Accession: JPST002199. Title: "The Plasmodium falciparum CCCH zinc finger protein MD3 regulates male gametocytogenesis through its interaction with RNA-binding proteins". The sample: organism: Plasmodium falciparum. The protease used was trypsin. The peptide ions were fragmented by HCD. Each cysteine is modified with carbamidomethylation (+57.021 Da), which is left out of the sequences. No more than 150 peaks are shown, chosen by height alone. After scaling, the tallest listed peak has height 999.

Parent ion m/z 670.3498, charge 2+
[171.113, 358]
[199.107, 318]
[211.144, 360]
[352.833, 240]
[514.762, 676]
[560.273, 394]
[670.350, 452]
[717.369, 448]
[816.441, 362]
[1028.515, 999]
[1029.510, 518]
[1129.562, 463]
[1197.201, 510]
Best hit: LPTPDVNNSINR
Match confidence: 0.90
Next best: n/a
PTMs: none
Formula: C56H94N18O20
Monoisotopic mass: 1338.6892 Da
Precursor mass error: -3.1 ppm
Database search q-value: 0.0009
Observed mass: 1338.685 Da
Peaks accounted for: y9 at 1028.515, y9++ at 514.762, y9 13C at 1029.510, y10 at 1129.562, parent++ at 670.350, y6 at 717.369, y7 at 816.441, b2 at 211.144, internal PT-CO at 171.113, internal PT at 199.107